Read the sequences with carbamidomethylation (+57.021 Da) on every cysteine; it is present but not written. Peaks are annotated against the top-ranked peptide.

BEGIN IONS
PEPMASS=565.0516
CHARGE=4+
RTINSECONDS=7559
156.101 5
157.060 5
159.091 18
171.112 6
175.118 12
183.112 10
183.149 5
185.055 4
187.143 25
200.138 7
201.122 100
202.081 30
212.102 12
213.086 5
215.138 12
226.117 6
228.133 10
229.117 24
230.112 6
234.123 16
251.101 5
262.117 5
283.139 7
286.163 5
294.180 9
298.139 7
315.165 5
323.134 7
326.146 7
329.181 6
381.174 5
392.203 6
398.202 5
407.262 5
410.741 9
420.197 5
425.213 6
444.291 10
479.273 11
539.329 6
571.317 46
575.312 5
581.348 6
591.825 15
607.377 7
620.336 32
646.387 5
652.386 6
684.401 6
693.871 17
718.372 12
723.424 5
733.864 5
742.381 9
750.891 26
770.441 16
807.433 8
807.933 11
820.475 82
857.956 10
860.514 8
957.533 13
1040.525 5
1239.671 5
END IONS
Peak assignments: 175.118 y1 +R | 444.291 y4 +GVL | 581.348 y5 +H | 652.386 y6 +A | 723.424 y7 +A | 820.475 y8 +P | 410.741 y8²⁺ | 957.533 y9 +H | 479.273 y9²⁺ | 591.825 y11²⁺ +PQ | 1239.671 y12 +G | 620.336 y12²⁺ | 693.871 y13²⁺ +F | 750.891 y14²⁺ +N | 807.433 y15²⁺ +I | 857.956 y16²⁺ +T | 229.117 b2 +DL | 742.381 y14-NH3²⁺ | 298.139 b3-H2O | 201.122 a2 | 187.143 internal LT-CO | 200.138 internal NL-CO | 202.081 internal SN | 215.138 internal LT | 226.117 internal PQ | 228.133 internal NL | 234.123 internal NF-CO | 262.117 internal NF | 283.139 internal GPQ | 315.165 internal LSN | 329.181 internal NLT | 420.197 internal GPQH | 807.933 y15²⁺ isotope
Candidate sequences: {"DLSNLTINFGPQHPAAHGVLR": 0.99}
PTMs: none; Chemical formula: C100H157N31O29; Calculated monoisotopic mass: 2256.1763 Da; Precursor error: +0.4 ppm; Explained intensity: 68%; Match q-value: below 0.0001; Protein: NADH dehydrogenase [ubiquinone] iron-sulfur protein 2, mitochondrial (NDUFS2, A0A671UI36); Residues: 82-102

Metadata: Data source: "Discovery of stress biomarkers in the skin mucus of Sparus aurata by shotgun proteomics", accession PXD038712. The sample material stems from Sparus aurata. Conditions of this sample: material: skin mucus; treatment: hypoxia. Cleavage enzyme: trypsin. The instrument used was Q Exactive.